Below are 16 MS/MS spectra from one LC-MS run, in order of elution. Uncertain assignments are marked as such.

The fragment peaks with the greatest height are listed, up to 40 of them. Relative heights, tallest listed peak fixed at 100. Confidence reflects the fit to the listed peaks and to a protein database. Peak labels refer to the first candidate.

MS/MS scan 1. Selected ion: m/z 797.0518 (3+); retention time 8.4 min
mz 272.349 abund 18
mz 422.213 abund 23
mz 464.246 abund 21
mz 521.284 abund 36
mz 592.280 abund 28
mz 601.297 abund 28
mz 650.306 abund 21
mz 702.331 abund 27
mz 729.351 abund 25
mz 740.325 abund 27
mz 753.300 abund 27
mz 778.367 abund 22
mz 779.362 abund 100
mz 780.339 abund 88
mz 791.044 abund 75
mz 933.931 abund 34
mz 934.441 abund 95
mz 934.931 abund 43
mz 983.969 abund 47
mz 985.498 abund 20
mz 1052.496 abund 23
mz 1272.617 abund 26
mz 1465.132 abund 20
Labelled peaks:
- b4+, 422.21
- y4+, 464.25
- b5+, 521.28
- y10-NH3++, 592.28
- y5+, 601.30
- y6+, 729.35
- y16++, 933.93
- y16++ 13C, 934.44
- y8+, 985.50
Leading candidate: VANHVGSQHWASQQQQHTSTR selected as M+2
Posterior probability: 0.70
Other candidates: VANHVGSQ(deam)HWASQQQQHTSTR selected as M+1 0.05; VANHVGSQHWASQ(deam)QQQHTSTR selected as M+1 0.05; none of these 0.20
A deamidated peptide is hard to tell from a heavier isotope of the unmodified one.
Taxon: Cellulophaga lytica

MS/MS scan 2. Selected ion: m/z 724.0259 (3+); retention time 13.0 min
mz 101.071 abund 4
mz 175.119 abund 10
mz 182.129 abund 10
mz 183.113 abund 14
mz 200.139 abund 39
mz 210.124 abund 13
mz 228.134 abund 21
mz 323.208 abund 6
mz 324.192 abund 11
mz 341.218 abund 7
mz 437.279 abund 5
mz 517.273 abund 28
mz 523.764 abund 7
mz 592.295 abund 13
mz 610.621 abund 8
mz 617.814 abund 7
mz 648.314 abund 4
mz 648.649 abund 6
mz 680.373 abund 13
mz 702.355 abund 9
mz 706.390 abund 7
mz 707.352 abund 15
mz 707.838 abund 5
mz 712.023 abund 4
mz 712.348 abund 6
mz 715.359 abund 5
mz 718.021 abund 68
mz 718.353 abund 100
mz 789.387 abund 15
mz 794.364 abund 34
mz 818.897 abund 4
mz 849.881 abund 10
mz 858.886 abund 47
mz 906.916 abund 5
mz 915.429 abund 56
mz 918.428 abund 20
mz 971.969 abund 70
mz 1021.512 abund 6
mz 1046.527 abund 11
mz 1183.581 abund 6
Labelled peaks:
- a1+, 101.07
- y1+, 175.12
- a2+, 200.14
- b2-H2O+, 210.12
- b2+, 228.13
- b3-H2O+, 323.21
- b3-NH3+, 324.19
- b3+, 341.22
- b4-NH3+, 437.28
- y5+, 517.27
- y10++, 523.76
- y11++, 592.30
- y16+++, 610.62
- b10-H2O++, 617.81
- y17+++, 648.31
- y17+++ 13C, 648.65
- y7+, 702.36
- p-H2O+++, 718.02
- p-NH3+++, 718.35
- y8+, 789.39
- y14++, 794.36
- y15-H2O++, 849.88
- y15++, 858.89
- y16-NH3++, 906.92
- y16++, 915.43
- y9+, 918.43
- y17++, 971.97
- y18++, 1021.51
- y10+, 1046.53
- y11+, 1183.58
Leading candidate: QVILEC[+71.0371]TEHKESGQPGTSR
Posterior probability: 0.90
Other candidates: none
Taxon: Cellulophaga lytica

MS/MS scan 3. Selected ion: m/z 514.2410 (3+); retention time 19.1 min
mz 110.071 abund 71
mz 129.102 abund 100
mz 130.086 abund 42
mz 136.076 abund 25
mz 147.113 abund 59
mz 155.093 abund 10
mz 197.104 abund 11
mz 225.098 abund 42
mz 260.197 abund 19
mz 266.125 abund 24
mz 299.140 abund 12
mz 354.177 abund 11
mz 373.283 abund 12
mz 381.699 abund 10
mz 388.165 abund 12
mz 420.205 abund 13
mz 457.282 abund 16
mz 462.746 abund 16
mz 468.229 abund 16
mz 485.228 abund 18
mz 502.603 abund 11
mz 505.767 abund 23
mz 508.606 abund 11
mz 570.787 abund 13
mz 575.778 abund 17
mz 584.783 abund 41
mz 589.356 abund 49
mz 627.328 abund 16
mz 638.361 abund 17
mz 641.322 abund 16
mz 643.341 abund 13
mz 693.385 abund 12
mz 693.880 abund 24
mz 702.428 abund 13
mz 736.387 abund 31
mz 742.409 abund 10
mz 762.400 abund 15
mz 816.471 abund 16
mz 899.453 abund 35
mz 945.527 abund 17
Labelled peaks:
- immonium H, 110.07
- y1-H2O+, 129.10
- y1-NH3+, 130.09
- immonium Y, 136.08
- y1+, 147.11
- a2+, 197.10
- b2+, 225.10
- y6++, 381.70
- b3+, 388.17
- y11+++, 485.23
- y6+, 762.40
Leading candidate: SHYYNNPHFFSK
Posterior probability: 0.50
Other candidates: none of these 0.50

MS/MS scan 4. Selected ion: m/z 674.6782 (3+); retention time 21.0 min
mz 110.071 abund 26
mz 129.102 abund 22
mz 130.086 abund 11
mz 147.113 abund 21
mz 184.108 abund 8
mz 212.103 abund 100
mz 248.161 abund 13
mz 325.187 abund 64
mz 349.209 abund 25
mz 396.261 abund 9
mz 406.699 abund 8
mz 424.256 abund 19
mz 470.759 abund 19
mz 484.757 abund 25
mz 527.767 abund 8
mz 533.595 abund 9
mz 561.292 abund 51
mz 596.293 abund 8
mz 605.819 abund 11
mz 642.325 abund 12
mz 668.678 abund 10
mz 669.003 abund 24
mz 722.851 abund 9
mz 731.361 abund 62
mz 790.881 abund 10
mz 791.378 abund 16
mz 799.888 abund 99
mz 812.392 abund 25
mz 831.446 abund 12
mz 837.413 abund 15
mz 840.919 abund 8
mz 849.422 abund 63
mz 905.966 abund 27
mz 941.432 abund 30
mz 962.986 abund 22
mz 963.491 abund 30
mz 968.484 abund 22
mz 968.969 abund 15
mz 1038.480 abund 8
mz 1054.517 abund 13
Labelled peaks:
- immonium H, 110.07
- y1-H2O+, 129.10
- y1-NH3+, 130.09
- y1+, 147.11
- a2+, 184.11
- b2+, 212.10
- y2+, 248.16
- b3+, 325.19
- y3+, 349.21
- a4+, 396.26
- y7++, 406.70
- b4+, 424.26
- b9++, 484.76
- y9++, 527.77
- y5+, 561.29
- y10++, 596.29
- b11++, 605.82
- y17+++, 642.33
- p-H2O+++, 668.68
- p-NH3+++, 669.00
- y14-H2O++, 790.88
- y14-NH3++, 791.38
- y14++, 799.89
- y7+, 812.39
- b8+, 831.45
- b15++, 837.41
- y15++, 849.42
- y16++, 905.97
- y8+, 941.43
- y17++, 962.99
- y17++ 13C, 963.49
- y9+, 1054.52
Leading candidate: PNIVHGVNHLEHNPDTTK
Posterior probability: 0.99
Other candidates: none
Elemental formula: C87H136N28O28
Precursor mass error: +2.4 ppm
Bonds covered: 12 of 17
Taxon: Cellulophaga lytica
Stretches of unproven order: H5-N8, H12-N13, P14-D15

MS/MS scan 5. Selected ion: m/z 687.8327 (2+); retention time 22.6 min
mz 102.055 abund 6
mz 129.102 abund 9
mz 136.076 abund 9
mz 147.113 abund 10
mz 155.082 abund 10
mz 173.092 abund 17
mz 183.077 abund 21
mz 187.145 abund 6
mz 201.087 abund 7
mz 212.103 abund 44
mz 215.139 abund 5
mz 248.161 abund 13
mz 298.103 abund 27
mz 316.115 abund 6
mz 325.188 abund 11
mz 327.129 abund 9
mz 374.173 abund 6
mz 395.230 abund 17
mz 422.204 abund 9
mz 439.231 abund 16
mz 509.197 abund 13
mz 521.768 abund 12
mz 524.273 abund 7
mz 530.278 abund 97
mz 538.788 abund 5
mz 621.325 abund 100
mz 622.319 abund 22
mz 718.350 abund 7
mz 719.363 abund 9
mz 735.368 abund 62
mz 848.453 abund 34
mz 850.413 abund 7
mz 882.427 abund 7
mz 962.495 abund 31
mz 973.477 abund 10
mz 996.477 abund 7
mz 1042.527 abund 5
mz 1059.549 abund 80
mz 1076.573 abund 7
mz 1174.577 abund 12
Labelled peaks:
- y1-H2O+, 129.10
- immonium Y, 136.08
- y1+, 147.11
- a2+, 187.15
- b2+, 215.14
- y7+, 719.36
- y8+, 882.43
- y9+, 996.48
Leading candidate: ITYNYTADVDAK selected as M+1
Posterior probability: 0.80
Other candidates: none of these 0.20

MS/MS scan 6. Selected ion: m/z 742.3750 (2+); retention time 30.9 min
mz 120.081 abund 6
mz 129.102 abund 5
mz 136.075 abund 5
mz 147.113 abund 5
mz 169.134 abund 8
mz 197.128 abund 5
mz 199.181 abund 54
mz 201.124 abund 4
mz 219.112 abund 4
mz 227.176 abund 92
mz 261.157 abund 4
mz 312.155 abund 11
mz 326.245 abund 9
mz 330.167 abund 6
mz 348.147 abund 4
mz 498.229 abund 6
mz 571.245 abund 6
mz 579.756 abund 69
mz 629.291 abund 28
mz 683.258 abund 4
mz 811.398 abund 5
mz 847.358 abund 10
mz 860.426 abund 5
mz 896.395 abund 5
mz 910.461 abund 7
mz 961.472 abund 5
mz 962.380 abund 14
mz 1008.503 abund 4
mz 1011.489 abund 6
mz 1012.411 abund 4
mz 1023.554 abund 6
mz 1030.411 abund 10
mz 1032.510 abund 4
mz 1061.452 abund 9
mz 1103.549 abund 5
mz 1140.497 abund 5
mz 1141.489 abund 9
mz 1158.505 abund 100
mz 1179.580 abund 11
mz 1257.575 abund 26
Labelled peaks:
- immonium F, 120.08
- y1-H2O+, 129.10
- y1+, 147.11
- internal VP-CO, 169.13
- internal VP, 197.13
- a2+, 199.18
- b2+, 227.18
- y2+, 261.16
- internal PVD, 312.16
- b3+, 326.25
- y10-NH3++, 571.25
- y10++, 579.76
- y11++, 629.29
- y6-NH3+, 683.26
- y7+, 847.36
- y8+, 962.38
- b9+, 1008.50
- y9+, 1061.45
- y10-H2O+, 1140.50
- y10-NH3+, 1141.49
- y10+, 1158.51
- y11+, 1257.58
Leading candidate: IIVPVDFSDQSNK and a sodium ion in place of a proton (+21.982 Da), position not fixed by the fragments
Posterior probability: 0.90
Other candidates: none
Taxon: Cellulophaga lytica

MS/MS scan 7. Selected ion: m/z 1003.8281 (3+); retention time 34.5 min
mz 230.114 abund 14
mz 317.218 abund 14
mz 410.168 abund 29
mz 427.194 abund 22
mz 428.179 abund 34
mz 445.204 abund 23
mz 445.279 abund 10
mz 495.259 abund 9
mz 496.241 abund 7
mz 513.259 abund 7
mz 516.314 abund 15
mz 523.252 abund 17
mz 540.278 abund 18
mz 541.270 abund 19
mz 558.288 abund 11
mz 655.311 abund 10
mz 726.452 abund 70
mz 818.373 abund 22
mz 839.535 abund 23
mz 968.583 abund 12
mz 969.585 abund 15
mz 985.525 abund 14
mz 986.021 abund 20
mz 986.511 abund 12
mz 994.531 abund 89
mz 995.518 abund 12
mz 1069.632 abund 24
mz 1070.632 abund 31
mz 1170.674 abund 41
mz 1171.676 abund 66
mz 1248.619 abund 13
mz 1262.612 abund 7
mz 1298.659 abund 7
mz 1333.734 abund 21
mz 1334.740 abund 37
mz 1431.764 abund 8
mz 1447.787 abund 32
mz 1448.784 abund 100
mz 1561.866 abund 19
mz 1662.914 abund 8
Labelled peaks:
- y10+, 1069.63
- y10+ 13C, 1070.63
- y22++, 1248.62
Leading candidate: NGNQVFETVNYSNNWDGVANVNGVLRK selected as M+1
Posterior probability: 0.40
Other candidates: none of these 0.60

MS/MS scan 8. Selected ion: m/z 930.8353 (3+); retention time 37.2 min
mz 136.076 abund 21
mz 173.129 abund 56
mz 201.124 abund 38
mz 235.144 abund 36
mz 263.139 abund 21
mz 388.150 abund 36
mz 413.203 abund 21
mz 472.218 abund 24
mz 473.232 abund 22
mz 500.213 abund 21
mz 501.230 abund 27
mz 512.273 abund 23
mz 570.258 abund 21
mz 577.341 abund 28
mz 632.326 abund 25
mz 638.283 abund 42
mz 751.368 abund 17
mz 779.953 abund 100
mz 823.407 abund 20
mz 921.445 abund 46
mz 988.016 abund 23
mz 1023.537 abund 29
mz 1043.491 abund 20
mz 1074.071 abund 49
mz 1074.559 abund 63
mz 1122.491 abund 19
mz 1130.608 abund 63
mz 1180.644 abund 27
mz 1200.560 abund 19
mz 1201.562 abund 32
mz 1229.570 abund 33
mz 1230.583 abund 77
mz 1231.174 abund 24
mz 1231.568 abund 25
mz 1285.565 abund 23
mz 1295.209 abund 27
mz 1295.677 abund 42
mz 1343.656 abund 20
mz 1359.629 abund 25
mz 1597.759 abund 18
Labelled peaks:
- immonium Y, 136.08
- a2+, 173.13
- b2+, 201.12
- b4-H2O+, 413.20
- b5-H2O+, 512.27
- y6+, 632.33
- y14++, 779.95
- y17++, 988.02
- y18++, 1023.54
- y19++, 1074.07
- y20++, 1130.61
Leading candidate: TVETVLTAWDDPRVAVLYKPTEASK selected as M+1
Posterior probability: 0.90
Other candidates: none
Elemental formula: C126H201N31O40
Bonds covered: 7 of 24
Taxon: Cellulophaga lytica
Stretches of unproven order: T1-V2, E3-V5, W9-D11, P12-K19, P20-K25

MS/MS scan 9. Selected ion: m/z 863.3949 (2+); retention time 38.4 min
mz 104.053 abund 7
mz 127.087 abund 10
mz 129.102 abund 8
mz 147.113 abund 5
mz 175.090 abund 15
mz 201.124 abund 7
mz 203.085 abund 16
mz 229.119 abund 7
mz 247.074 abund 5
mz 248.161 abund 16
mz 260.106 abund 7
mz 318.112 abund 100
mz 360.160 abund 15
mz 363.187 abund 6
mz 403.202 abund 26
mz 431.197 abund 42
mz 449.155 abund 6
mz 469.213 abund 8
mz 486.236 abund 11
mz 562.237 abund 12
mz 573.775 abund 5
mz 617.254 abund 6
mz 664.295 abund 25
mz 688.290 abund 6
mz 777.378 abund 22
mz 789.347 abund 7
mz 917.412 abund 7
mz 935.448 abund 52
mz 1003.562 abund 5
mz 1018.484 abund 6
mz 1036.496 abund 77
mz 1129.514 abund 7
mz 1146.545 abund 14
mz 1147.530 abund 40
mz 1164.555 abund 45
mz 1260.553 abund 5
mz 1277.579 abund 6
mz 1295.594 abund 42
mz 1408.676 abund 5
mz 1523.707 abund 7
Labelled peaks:
- immonium M, 104.05
- y1-H2O+, 129.10
- y1+, 147.11
- a2+, 175.09
- internal SL, 201.12
- b2+, 203.09
- internal DL, 229.12
- internal MD, 247.07
- y2+, 248.16
- internal MQ, 260.11
- b3+, 318.11
- internal MDL, 360.16
- y3+, 363.19
- a4+, 403.20
- b4+, 431.20
- b5+, 562.24
- y11-H2O++, 573.78
- y6+, 664.30
- y7+, 777.38
- y9+, 935.45
- y10-H2O+, 1018.48
- y10+, 1036.50
- y11-H2O+, 1146.55
- y11-NH3+, 1147.53
- y11+, 1164.56
- y12-H2O+, 1277.58
- y12+, 1295.59
- y13+, 1408.68
- y14+, 1523.71
Leading candidate: AMDLMQTASLN(-nh3)GFDTK
Posterior probability: 0.70
Other candidates: none of these 0.30

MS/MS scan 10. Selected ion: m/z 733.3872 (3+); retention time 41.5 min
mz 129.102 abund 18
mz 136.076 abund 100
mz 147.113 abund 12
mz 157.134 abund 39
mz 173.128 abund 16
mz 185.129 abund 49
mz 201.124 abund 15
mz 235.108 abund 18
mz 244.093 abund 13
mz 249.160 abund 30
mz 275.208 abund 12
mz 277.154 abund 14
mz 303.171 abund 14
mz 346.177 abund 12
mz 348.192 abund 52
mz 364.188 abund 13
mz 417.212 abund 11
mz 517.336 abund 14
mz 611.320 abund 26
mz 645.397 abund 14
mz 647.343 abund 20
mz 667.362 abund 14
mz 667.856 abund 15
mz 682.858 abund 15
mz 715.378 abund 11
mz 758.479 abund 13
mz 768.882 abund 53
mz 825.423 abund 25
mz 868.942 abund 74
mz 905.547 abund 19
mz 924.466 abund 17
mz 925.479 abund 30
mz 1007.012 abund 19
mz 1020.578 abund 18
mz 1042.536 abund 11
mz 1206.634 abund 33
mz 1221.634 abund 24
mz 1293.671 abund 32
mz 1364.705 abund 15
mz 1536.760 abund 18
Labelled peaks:
- y1-H2O+, 129.10
- immonium Y, 136.08
- y1+, 147.11
- a2+, 157.13
- internal LS-CO, 173.13
- b2+, 185.13
- internal LS, 201.12
- internal AY, 235.11
- internal GDA, 244.09
- internal YL-CO, 249.16
- y2+, 275.21
- internal YL, 277.15
- internal YLS-H2O, 346.18
- b3+, 348.19
- internal YLS, 364.19
- y4+, 517.34
- y5+, 645.40
- y11++, 647.34
- y12++, 682.86
- y6+, 758.48
- y14++, 768.88
- y15++, 825.42
- y16++, 868.94
- y7+, 905.55
- y17++, 925.48
- y18++, 1007.01
- y8+, 1020.58
- y19++, 1042.54
- y10+, 1206.63
- y11+, 1293.67
- y12+, 1364.71
- y14+, 1536.76
Leading candidate: IAYLSLGDASGEDFLQELKK selected as M+1
Posterior probability: 0.99
Other candidates: none
Elemental formula: C99H157N23O33
Bonds covered: 16 of 19
Taxon: Cellulophaga lytica
Stretches of unproven order: G7-D8, G11-E12, E17-L18

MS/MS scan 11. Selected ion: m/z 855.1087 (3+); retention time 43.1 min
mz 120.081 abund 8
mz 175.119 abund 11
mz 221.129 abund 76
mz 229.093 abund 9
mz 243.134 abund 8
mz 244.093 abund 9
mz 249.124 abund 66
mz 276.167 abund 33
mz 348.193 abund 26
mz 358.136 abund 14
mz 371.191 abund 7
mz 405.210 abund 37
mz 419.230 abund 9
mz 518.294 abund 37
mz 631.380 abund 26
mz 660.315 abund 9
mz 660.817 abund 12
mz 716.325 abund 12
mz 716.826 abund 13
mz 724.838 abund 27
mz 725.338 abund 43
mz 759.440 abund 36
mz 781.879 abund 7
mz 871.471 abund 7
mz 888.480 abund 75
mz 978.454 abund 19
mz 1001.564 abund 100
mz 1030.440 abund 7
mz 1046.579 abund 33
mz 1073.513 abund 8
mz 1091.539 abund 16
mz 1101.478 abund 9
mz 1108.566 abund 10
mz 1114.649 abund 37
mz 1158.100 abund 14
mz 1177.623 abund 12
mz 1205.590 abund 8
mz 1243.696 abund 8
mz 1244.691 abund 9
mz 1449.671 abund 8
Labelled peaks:
- immonium F, 120.08
- y1+, 175.12
- a2+, 221.13
- internal NN, 229.09
- internal EI, 243.13
- internal NE, 244.09
- b2+, 249.12
- y2+, 276.17
- b3+, 348.19
- internal NNE, 358.14
- internal IEQ, 371.19
- y3+, 405.21
- b4+, 419.23
- y4+, 518.29
- y5+, 631.38
- b12++, 660.32
- b12++ 13C, 660.82
- b13-NH3++, 716.33
- b13-NH3++ 13C, 716.83
- b13++, 724.84
- b13++ 13C, 725.34
- y6+, 759.44
- y7+, 888.48
- b9+, 978.45
- y8+, 1001.56
- b10+, 1091.54
- y9+, 1114.65
- b11+, 1205.59
- y10+, 1243.70
- y10+ 13C, 1244.69
Leading candidate: TFVASKDNDINNEIIEQLLETR selected as M+1
Posterior probability: 0.80
Other candidates: TFVASKDNDINN(deam)EIIEQLLETR 0.05; none of these 0.15
A deamidated peptide is hard to tell from a heavier isotope of the unmodified one.
Taxon: Cellulophaga lytica

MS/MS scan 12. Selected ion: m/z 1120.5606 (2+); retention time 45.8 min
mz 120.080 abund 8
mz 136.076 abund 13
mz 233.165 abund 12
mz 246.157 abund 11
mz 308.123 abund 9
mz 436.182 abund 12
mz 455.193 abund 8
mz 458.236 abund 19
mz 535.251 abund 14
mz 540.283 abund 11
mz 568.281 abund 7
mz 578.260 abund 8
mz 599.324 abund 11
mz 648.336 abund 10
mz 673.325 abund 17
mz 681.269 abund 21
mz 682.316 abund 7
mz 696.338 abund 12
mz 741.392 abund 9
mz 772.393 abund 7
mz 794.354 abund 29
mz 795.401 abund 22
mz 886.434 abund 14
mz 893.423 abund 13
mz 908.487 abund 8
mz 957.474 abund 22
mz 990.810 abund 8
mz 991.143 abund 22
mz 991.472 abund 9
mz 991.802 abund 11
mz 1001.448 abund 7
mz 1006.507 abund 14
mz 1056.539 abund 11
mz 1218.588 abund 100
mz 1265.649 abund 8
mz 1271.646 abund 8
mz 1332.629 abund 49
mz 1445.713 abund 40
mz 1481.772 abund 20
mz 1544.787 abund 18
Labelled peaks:
- immonium F, 120.08
- immonium Y, 136.08
- a2+, 233.17
- internal SGY, 308.12
- internal SGYQ, 436.18
- a5+, 540.28
- b5+, 568.28
- y5+, 578.26
- y6+, 681.27
- b6+, 696.34
- y7+, 794.35
- b7+, 795.40
- y8+, 893.42
- b8+, 908.49
- y9+, 1006.51
- y11+, 1218.59
- y12+, 1332.63
- y13+, 1445.71
- y14+, 1544.79
Leading candidate: FISGYQVLNPDLVICNMDAK
Posterior probability: 0.90
Other candidates: none
Taxon: Cellulophaga lytica

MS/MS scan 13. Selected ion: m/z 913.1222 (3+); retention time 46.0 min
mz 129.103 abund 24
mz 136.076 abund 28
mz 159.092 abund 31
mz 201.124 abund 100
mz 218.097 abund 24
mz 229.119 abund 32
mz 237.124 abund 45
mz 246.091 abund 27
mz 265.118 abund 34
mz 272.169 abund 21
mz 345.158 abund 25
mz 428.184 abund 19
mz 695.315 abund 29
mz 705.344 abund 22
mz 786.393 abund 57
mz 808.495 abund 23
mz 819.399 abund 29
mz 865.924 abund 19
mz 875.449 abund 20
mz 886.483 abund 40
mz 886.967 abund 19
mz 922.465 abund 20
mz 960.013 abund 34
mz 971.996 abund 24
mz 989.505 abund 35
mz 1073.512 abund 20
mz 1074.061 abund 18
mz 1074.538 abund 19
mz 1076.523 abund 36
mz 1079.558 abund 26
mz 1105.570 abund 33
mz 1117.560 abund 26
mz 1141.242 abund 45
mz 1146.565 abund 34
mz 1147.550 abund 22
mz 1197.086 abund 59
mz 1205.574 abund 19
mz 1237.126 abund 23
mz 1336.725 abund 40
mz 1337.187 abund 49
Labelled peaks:
- immonium Y, 136.08
- immonium W, 159.09
- a2+, 237.12
- b2+, 265.12
- b3+, 428.18
- y6+, 819.40
- b14-H2O++, 865.92
- y16++, 960.01
- y8+, 989.51
- y18++, 1074.06
- y19-H2O++, 1146.57
- y20++, 1237.13
Leading candidate: TYYYEVFPSN(deam)KLELGLWLESER
Posterior probability: 0.75
Other candidates: none of these 0.25

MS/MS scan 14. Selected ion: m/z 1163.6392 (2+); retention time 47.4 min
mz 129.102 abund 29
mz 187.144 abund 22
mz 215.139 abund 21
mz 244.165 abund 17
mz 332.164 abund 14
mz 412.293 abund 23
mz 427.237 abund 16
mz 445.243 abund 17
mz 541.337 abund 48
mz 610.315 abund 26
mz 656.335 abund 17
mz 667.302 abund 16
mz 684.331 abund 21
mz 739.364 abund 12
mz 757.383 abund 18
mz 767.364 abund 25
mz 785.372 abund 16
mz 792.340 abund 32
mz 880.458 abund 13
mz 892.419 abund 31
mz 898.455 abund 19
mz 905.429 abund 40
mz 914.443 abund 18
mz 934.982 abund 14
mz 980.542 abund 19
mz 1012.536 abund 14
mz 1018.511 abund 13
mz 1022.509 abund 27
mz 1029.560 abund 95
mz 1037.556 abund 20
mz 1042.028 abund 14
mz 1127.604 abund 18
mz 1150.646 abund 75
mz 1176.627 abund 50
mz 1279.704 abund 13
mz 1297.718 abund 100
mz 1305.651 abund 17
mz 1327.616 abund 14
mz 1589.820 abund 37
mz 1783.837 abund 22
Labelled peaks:
- internal IT-CO, 187.14
- internal IT, 215.14
- b4+, 412.29
- b5+, 541.34
- y11-NH3+, 1012.54
- y11+, 1029.56
- b10+, 1037.56
- b11+, 1150.65
- y12+, 1176.63
- b12-H2O+, 1279.70
- b12+, 1297.72
Leading candidate: GIKIEPN(deam)GNLIFPNTGGSGITLL
Posterior probability: 0.45
Other candidates: GIKIEPNGN(deam)LIFPNTGGSGITLL 0.10; none of these 0.45
Too few site-determining ions to place the modification firmly.

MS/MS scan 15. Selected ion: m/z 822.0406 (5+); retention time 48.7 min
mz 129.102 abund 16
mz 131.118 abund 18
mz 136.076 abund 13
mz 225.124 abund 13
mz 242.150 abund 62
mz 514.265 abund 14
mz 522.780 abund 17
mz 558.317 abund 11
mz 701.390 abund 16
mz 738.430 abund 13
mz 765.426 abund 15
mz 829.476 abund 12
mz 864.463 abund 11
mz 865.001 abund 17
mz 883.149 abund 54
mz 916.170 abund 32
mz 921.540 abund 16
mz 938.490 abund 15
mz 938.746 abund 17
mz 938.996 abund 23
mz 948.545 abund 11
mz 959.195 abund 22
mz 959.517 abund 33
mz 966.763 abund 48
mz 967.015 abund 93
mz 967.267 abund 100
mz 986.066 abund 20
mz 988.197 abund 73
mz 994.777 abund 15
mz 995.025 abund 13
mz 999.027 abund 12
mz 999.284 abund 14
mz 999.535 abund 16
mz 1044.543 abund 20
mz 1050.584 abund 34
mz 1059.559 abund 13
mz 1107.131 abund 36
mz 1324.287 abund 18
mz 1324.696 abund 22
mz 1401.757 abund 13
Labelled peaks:
- y1-H2O+, 129.10
- immonium Y, 136.08
- b2-NH3+, 225.12
- b2+, 242.15
- b9-NH3++, 514.27
- b9++, 522.78
- y13++, 701.39
- y20+++, 738.43
- y14++, 765.43
- y15++, 829.48
- y16++, 865.00
- y24+++, 883.15
- y25+++, 916.17
- y17++, 921.54
- y9+, 948.55
- y26+++, 959.20
- y18++, 986.07
- y27+++, 988.20
- b9+, 1044.54
- y19++, 1050.58
- y20++, 1107.13
- y13+, 1401.76
Leading candidate: IQLNDKFANVSEVGDYVLEEIAKKPQEVQSSITTALK selected as M+1
Posterior probability: 0.90
Other candidates: none
Elemental formula: C182H298N46O61
Bonds covered: 15 of 36
Taxon: Cellulophaga lytica
Stretches of unproven order: I1-Q2, L3-N9, G14-V17, P25-V28, Q29-K37

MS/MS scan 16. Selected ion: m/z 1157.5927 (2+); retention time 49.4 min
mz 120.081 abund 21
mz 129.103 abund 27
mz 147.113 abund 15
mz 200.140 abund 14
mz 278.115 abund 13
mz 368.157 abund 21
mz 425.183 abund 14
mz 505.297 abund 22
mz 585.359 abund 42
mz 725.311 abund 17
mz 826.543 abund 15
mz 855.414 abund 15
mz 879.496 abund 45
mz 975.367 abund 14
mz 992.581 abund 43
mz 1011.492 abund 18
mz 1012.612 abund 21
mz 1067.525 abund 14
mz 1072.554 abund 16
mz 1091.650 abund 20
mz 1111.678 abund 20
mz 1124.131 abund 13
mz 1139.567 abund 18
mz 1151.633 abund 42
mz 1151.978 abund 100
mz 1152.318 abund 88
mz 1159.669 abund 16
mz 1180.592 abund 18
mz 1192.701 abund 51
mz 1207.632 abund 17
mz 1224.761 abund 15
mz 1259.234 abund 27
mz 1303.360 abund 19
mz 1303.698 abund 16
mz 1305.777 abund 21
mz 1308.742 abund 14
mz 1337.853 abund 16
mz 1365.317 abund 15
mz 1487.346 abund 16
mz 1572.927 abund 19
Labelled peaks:
- immonium F, 120.08
- y1-H2O+, 129.10
- y1+, 147.11
- b3+, 425.18
- y5+, 505.30
- y9+, 879.50
- y10+, 992.58
- y11+, 1091.65
- y12+, 1192.70
- y13+, 1305.78
Leading candidate: YFNNNNNQITVLGGFIASSIK
Posterior probability: 0.90
Other candidates: none
Elemental formula: C104H160N28O32
Precursor mass error: -1.9 ppm
Bonds covered: 8 of 20
Taxon: Cellulophaga lytica
Stretches of unproven order: Y1-N3, N4-Q8, G13-I16, A17-I20

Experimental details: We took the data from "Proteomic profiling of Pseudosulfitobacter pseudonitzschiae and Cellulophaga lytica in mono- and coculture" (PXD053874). Organisms in this study: Cellulophaga lytica and Pseudosulfitobacter pseudonitzschiae. Conditions of this sample: material: cells from agar colonies; medium: RMAR agar (1.2% agar). The digestion used trypsin. Spectra were recorded on Orbitrap Exploris 480 using HCD fragmentation.